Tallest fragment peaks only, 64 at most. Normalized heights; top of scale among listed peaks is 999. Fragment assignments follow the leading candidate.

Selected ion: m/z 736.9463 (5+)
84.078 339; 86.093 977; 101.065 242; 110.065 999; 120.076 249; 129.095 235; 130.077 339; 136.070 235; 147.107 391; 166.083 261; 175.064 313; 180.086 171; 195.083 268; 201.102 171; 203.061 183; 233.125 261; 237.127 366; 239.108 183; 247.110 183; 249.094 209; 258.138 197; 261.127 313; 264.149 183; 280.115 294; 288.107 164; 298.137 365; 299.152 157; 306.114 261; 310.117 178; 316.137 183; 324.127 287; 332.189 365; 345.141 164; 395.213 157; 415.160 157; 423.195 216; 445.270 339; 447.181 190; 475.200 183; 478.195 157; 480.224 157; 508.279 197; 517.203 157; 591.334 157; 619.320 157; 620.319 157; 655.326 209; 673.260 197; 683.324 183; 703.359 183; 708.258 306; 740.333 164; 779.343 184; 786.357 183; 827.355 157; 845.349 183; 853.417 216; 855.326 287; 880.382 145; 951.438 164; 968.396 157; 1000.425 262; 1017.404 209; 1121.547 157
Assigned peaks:
b3-H2O: 298.137
y3: 332.189
y4: 445.270
y10: 1121.547
Sequences that fit:
1) DSLVM(+15.99)LGEHVTTDAGTGC(+57.02)VHTAPGHGEDDFIIGQK, probability 60%
2) other, probability 40%
Measured neutral mass: 3679.695 Da

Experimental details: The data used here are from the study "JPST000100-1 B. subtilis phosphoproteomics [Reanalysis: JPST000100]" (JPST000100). This one is from Bacillus subtilis. Conditions of this sample: extract: phosphopeptide enrichment. Digested with trypsin. Acquisition instrument: TripleTOF 5600.